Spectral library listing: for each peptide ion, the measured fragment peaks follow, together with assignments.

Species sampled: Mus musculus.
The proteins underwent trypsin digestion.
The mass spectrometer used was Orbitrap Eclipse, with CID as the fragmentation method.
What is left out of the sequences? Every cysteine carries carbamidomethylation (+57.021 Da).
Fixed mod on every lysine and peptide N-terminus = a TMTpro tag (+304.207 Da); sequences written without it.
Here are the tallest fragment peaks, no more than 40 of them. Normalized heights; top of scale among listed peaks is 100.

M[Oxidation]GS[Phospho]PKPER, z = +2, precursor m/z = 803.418
401.214,2.9 [y3]|514.294,2.7|578.292,10.2 [b3-H3PO4]|676.380,1.7|701.420,2.2|708.433,2.0
713.426,1.2|713.918,1.3|722.431,100.0|724.414,1.2|731.436,2.0|733.420,4.4
738.089,2.2|739.436,1.1|740.435,3.5|745.425,6.1|763.436,6.0|764.742,1.2
770.412,1.3|770.748,4.3|771.081,1.7|771.420,38.4 [p-CH4SO++]|772.865,4.3|774.371,4.7
794.410,1.2 [p-H2O++]|930.568,17.6 [y5]|1056.612,1.1 [y7-H3PO4]|1205.624,3.9 [b5]|1346.718,1.2|1347.719,1.8
1350.730,1.1|1351.738,1.5|1352.741,2.0|1376.707,1.0|1380.724,1.0|1431.716,1.1 [b7]
Confidence: secure